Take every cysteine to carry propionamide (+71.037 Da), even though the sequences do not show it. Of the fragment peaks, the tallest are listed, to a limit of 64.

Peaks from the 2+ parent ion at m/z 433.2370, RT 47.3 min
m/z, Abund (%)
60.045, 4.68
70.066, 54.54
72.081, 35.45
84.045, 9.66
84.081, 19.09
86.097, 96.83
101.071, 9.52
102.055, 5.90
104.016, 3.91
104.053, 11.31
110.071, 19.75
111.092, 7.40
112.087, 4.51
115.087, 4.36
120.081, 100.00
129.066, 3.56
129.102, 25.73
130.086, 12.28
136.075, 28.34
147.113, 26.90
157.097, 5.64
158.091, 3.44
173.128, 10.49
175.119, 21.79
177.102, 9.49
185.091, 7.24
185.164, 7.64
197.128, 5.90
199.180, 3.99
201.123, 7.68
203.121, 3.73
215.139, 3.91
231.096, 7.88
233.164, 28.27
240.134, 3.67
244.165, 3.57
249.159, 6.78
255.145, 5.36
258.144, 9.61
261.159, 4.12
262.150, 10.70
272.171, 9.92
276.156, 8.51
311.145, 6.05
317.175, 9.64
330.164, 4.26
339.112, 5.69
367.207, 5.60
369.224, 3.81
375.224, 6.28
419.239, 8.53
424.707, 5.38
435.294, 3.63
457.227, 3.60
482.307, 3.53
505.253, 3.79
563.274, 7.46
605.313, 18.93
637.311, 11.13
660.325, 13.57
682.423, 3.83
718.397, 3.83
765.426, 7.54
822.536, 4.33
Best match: FLTEVEK - 0.50; else FITEVEK - 0.50
Mass alone cannot separate the I and L versions.
Annotation (top candidate): y1 at 147.113 | y2 at 276.156 | y3 at 375.224 | y5 at 605.313 | y6 at 718.397 | b2 at 261.159 | y1-H2O at 129.102 | y1-NH3 at 130.086 | y2-H2O at 258.144 | a2 at 233.164 | int(LT-H2O) at 197.128 | int(LT) at 215.139 | int(TE) at 231.096 | int(TEV) at 330.164 | immonium V at 72.081 | immonium E-H2O at 84.045 | immonium K-NH3 at 84.081 | immonium L/I at 86.097 | immonium E at 102.055 | immonium F at 120.081

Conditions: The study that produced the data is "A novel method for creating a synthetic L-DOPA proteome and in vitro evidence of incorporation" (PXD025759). Sample: Homo sapiens. The sample: strain: SH-SY5Y; material: cell lysate tryptic digest (pooled, untreated cells); treatment: none (unconverted control digest); dose: none. Protease used: trypsin. Instrument = Q Exactive.